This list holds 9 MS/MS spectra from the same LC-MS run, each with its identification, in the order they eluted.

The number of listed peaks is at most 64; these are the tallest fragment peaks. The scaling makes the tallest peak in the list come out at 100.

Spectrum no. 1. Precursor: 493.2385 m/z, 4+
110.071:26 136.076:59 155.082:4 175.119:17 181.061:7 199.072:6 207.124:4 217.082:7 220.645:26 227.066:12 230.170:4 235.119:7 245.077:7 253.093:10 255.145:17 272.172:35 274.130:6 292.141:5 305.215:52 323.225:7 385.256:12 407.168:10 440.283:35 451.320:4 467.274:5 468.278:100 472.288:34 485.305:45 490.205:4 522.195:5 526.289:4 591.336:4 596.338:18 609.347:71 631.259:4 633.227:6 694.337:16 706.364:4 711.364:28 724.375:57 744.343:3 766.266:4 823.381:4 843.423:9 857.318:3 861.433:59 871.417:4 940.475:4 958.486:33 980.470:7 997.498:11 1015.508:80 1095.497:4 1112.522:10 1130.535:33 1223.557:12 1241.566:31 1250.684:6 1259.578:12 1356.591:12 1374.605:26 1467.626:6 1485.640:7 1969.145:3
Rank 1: (+304.21)-YQDEDGPHDHSLPR - secure, 99%
Peak assignments: 175.12 -> y1, 272.17 -> y2, 385.26 -> y3, 472.29 -> y4, 609.35 -> y5, 724.38 -> y6, 861.43 -> y7, 958.49 -> y8, 1015.51 -> y9, 1130.54 -> y10, 1259.58 -> y11, 1374.61 -> y12, 468.28 -> b1, 596.34 -> b2, 711.36 -> b3, 255.15 -> y2-NH3, 591.34 -> y5-H2O, 706.36 -> y6-H2O, 843.42 -> y7-H2O, 940.48 -> y8-H2O, 997.50 -> y9-H2O, 1112.52 -> y10-H2O, 1241.57 -> y11-H2O, 1356.59 -> y12-H2O, 1485.64 -> y13-NH3, 694.34 -> b3-NH3, 823.38 -> b4-NH3, 440.28 -> a1, 155.08 -> internal-GP, 207.12 -> internal-PH-CO, 217.08 -> internal-DE-CO, 227.07 -> internal-DE-H2O, 235.12 -> internal-PH, 245.08 -> internal-DE, 253.09 -> internal-HD, 292.14 -> internal-GPH, 407.17 -> internal-DGPH, 110.07 -> imm. H, 136.08 -> imm. Y, 305.22 -> tag ion

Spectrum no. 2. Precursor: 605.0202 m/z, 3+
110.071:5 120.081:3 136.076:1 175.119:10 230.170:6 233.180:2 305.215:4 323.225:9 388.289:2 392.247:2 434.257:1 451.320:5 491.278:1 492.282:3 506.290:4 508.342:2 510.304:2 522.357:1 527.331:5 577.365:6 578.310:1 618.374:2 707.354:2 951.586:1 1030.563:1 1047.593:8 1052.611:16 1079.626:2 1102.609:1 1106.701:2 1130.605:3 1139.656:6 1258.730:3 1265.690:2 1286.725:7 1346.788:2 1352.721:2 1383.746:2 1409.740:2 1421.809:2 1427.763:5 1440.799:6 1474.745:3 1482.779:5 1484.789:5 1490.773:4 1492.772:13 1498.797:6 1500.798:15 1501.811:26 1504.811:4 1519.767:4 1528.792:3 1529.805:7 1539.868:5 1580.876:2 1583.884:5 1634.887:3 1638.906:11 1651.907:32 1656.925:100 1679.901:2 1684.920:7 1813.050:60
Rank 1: (+304.21)-SGEEK(+304.21)FPGVVR - probable, 90%
Peak assignments: 175.12 -> y1, 527.33 -> y5, 1106.70 -> y7, 618.37 -> y8^2+, 1421.81 -> y10, 392.25 -> b1, 578.31 -> b3, 707.35 -> b4, 1139.66 -> b5, 1286.73 -> b6, 1440.80 -> b8, 1539.87 -> b9, 510.30 -> y5-NH3, 1346.79 -> y9-H2O, 1258.73 -> a6, 1813.05 -> precursor, 120.08 -> imm. F, 305.22 -> tag ion

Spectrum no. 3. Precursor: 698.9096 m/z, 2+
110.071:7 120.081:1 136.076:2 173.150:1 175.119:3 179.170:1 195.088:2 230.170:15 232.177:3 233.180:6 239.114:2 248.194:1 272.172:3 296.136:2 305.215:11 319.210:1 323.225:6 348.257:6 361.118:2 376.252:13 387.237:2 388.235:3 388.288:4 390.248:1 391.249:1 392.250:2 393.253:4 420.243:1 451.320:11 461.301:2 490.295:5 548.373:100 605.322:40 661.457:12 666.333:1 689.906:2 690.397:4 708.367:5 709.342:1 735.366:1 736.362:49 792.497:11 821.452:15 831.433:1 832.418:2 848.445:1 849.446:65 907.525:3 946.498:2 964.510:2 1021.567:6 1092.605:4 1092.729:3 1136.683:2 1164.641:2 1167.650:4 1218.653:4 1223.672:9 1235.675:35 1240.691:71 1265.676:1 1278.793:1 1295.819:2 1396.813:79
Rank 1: (+304.21)-ANDMLPK(+304.21) - secure, 99%
Peak assignments: 451.32 -> y1, 548.37 -> y2, 661.46 -> y3, 792.50 -> y4, 907.53 -> y5, 1021.57 -> y6, 376.25 -> b1, 490.30 -> b2, 605.32 -> b3, 736.36 -> b4, 849.45 -> b5, 946.50 -> b6, 388.24 -> y4-NH3^2+, 831.43 -> b5-H2O, 832.42 -> b5-NH3, 348.26 -> a1, 708.37 -> a4, 821.45 -> a5, 689.91 -> precursor-H2O^2+, 690.40 -> precursor-NH3^2+, 1396.81 -> precursor, 361.12 -> internal-NDM, 305.22 -> tag ion

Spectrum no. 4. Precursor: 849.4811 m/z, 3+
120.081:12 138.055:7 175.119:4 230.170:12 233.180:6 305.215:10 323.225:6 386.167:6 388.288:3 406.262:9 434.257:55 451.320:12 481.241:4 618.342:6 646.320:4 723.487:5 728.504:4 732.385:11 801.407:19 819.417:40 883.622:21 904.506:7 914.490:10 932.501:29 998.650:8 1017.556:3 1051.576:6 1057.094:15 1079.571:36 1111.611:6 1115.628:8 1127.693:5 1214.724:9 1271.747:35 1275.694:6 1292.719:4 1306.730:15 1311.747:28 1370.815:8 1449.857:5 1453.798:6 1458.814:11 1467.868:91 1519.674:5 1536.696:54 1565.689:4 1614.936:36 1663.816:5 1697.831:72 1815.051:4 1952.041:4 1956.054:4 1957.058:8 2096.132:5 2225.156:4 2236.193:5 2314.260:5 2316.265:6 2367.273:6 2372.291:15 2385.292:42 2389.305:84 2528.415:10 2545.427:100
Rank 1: (+304.21)-EPSNSIFPVGSEDK(+304.21)K(+304.21) - secure, 99%
Peak assignments: 451.32 -> y1, 883.62 -> y2, 998.65 -> y3, 1127.69 -> y4, 1214.72 -> y5, 1271.75 -> y6, 1370.82 -> y7, 1467.87 -> y8, 1614.94 -> y9, 1815.05 -> y11, 1057.09 -> y14^2+, 434.26 -> b1, 618.34 -> b3, 732.39 -> b4, 819.42 -> b5, 932.50 -> b6, 1079.57 -> b7, 1275.69 -> b9, 1663.82 -> b13, 2096.13 -> b14, 1449.86 -> y8-H2O, 801.41 -> b5-H2O, 914.49 -> b6-H2O, 406.26 -> a1, 904.51 -> a6, 1051.58 -> a7, 386.17 -> internal-PSNS, 646.32 -> internal-PSNSIF, 120.08 -> imm. F, 305.22 -> tag ion

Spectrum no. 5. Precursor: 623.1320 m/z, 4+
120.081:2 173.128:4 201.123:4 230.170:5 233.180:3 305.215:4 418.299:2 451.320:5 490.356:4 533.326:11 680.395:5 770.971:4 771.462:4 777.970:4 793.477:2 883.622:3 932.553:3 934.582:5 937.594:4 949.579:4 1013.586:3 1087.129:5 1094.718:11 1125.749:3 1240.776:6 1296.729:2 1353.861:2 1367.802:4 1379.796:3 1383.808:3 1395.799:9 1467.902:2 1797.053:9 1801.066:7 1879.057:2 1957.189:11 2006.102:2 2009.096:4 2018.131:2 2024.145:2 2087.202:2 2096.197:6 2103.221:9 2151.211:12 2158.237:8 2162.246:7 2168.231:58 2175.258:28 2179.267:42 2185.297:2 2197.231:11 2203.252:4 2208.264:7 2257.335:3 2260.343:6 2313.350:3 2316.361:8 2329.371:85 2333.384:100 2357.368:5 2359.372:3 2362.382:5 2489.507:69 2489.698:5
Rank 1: (+304.21)-LDFLRPYSVPNK(+304.21)K(+304.21) - probable, 90%
Peak assignments: 451.32 -> y1, 883.62 -> y2, 1094.72 -> y4, 770.97 -> y8^2+, 1957.19 -> y11, 418.30 -> b1, 533.33 -> b2, 680.40 -> b3, 793.48 -> b4, 949.58 -> b5, 1296.73 -> b8, 1395.80 -> b9, 932.55 -> b5-NH3, 1367.80 -> a9, 2489.51 -> precursor, 120.08 -> imm. F, 305.22 -> tag ion

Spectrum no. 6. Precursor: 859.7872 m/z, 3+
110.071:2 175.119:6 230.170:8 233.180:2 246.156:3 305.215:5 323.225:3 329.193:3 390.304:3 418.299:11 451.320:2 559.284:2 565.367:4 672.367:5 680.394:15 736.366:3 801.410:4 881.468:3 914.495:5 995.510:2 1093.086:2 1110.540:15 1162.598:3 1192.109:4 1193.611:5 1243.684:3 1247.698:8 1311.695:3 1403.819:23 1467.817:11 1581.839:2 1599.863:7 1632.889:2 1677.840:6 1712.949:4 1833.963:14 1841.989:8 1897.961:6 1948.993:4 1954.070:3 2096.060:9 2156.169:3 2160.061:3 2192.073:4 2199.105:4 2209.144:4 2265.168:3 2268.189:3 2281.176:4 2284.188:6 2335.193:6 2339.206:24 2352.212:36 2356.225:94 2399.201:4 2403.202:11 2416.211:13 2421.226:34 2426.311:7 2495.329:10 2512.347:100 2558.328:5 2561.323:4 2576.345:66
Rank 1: (+304.21)-LFDSNNDGK(+304.21)LELTEM(+15.99)AR - secure, 99%
Peak assignments: 175.12 -> y1, 246.16 -> y2, 736.37 -> y6, 1467.82 -> y10, 1897.96 -> y14, 2160.06 -> y16, 418.30 -> b1, 565.37 -> b2, 680.39 -> b3, 881.47 -> b5, 995.51 -> b6, 1110.54 -> b7, 1599.86 -> b9, 1712.95 -> b10, 1841.99 -> b11, 1093.09 -> b14^2+, 329.19 -> y3-CH4SO, 559.28 -> y5-CH4SO, 672.37 -> y6-CH4SO, 801.41 -> y7-CH4SO, 914.50 -> y8-CH4SO, 1403.82 -> y10-CH4SO, 1632.89 -> y12-CH4SO, 1833.96 -> y14-CH4SO, 1948.99 -> y15-CH4SO, 2096.06 -> y16-CH4SO, 1581.84 -> b9-H2O, 2268.19 -> b15-CH4SO, 1193.61 -> b16-NH3^2+, 390.30 -> a1, 305.22 -> tag ion

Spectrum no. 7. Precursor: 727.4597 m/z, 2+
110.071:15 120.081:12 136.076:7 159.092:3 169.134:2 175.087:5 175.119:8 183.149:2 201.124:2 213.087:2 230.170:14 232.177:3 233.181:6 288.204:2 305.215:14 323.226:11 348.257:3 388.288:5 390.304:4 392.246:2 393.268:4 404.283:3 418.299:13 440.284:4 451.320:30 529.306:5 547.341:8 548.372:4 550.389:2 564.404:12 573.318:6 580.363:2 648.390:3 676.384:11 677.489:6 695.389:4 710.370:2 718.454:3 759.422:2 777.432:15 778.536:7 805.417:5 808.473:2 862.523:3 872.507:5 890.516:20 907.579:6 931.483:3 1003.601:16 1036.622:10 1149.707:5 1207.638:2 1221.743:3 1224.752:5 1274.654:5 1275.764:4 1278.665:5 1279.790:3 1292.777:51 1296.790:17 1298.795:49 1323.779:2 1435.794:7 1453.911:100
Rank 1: (+304.21)-LEETLLK(+304.21) - secure, 99%
Peak assignments: 451.32 -> y1, 564.40 -> y2, 677.49 -> y3, 778.54 -> y4, 907.58 -> y5, 1036.62 -> y6, 418.30 -> b1, 547.34 -> b2, 676.38 -> b3, 777.43 -> b4, 890.52 -> b5, 1003.60 -> b6, 759.42 -> b4-H2O, 872.51 -> b5-H2O, 390.30 -> a1, 648.39 -> a3, 862.52 -> a5, 718.45 -> precursor-H2O^2+, 1453.91 -> precursor, 305.22 -> tag ion

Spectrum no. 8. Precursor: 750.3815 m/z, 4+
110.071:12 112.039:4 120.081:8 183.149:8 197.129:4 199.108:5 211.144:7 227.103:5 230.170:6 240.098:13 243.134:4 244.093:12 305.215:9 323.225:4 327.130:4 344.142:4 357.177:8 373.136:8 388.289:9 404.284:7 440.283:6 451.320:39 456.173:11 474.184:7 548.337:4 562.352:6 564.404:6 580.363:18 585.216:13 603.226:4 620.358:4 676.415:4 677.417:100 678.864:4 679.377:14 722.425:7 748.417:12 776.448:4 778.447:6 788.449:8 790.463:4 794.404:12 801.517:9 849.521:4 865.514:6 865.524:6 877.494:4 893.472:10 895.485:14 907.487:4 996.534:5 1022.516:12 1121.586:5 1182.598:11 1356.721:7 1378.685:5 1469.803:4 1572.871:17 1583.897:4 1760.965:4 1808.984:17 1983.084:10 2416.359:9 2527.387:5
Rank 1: (+42.01)-SQDTEVDMK(+304.21)DVELNELEPEK(+304.21) - probable, 90%
Peak assignments: 451.32 -> y1, 580.36 -> y2, 677.42 -> y3, 373.14 -> b3, 474.18 -> b4, 603.23 -> b5, 562.35 -> y2-H2O, 788.45 -> y4-H2O, 240.10 -> b2-H2O, 456.17 -> b4-H2O, 585.22 -> b5-H2O, 357.18 -> internal-ELN, 679.38 -> internal-DMK(+304.21), 776.45 -> internal-K(+304.21)DVE, 778.45 -> internal-VDMK(+304.21), 794.40 -> internal-DMK(+304.21)D, 305.22 -> tag ion

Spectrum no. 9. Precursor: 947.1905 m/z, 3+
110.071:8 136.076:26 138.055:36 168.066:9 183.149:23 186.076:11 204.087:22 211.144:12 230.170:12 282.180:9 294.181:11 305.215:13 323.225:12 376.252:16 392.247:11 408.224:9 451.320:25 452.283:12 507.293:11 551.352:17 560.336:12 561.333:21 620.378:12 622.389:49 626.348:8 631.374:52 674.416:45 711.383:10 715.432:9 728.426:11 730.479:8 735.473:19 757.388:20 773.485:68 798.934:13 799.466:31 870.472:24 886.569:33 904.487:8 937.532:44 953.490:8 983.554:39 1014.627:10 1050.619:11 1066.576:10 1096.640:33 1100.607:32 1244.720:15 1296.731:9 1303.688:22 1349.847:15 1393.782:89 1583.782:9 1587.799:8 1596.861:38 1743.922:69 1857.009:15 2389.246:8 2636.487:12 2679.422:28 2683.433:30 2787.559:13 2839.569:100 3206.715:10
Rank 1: (+304.21)-AYSMILLPAEEEAAVGARPDK(+304.21) - probable, 90%
Peak assignments: 451.32 -> y1, 1743.92 -> y14, 1857.01 -> y15, 376.25 -> b1, 626.35 -> b3, 757.39 -> b4, 870.47 -> b5, 983.55 -> b6, 1096.64 -> b7, 1393.78 -> b10, 2389.25 -> b20, 2839.57 -> precursor, 282.18 -> internal-LPA, 136.08 -> imm. Y, 305.22 -> tag ion

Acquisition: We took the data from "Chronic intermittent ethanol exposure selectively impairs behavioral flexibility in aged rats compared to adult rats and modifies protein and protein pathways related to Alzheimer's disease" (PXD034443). This sample is of Rattus norvegicus origin. Sample details: material: hippocampus; time: young adult (8 weeks old at start); tmt mix: ethanol gavage and water gavage rats; fraction: 4. The digest was prepared with trypsin. Instrument of acquisition: Q Exactive HF.